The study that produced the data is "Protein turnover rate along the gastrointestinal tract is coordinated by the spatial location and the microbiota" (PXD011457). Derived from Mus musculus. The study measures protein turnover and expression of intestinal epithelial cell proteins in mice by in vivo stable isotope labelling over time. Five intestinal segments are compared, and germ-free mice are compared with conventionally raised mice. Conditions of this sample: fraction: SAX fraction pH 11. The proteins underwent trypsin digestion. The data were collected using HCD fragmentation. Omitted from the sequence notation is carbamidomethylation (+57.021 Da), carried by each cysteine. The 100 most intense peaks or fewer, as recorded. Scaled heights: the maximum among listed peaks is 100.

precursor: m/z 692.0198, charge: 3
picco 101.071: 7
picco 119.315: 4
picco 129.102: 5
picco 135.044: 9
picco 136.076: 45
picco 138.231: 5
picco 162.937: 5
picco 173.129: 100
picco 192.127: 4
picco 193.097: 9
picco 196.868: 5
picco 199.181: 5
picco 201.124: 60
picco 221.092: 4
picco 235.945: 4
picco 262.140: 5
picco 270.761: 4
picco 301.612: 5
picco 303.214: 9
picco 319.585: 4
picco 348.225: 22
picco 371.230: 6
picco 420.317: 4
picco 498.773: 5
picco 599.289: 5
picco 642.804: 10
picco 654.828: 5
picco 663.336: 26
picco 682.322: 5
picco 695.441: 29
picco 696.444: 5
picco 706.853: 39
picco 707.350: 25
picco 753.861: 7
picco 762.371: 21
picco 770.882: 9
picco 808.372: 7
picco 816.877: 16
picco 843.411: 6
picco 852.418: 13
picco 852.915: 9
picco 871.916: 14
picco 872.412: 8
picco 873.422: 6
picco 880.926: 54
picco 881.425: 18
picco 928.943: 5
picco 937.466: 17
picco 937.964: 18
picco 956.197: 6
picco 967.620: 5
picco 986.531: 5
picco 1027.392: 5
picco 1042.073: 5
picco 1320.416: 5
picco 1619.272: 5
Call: SLLGYQSGGGSAGEDHVRRK [near certain]
Modified residues: none
Calculated mass: 2073.0352 Da
Protein: Cytochrome P450 20A1 (Cyp20a1, Q8BKE6)
Organism: Mus musculus
Labelled peaks: 101.071 = immonium Q; 129.102 = y1-18; 136.076 = immonium Y; 173.129 = a2; 193.097 = GY-28 internal; 201.124 = b2; 221.092 = GY internal; 303.214 = y2; 348.225 = y5^2+; 371.230 = b4; 498.773 = y8^2+; 654.828 = y13-17^2+; 663.336 = y13^2+; 695.441 = y5; 696.444 = y5 iso1; 706.853 = y14^2+; 707.350 = y14^2+ iso1; 762.371 = y15-17^2+; 770.882 = y15^2+; 808.372 = b17^2+; 843.411 = y16-18^2+; 852.418 = y16^2+; 852.915 = y16^2+ iso1; 871.916 = y17-18^2+; 872.412 = y17-18^2+ iso1; 880.926 = y17^2+; 881.425 = y17^2+ iso1; 928.943 = y18-17^2+; 937.466 = y18^2+; 937.964 = y18^2+ iso1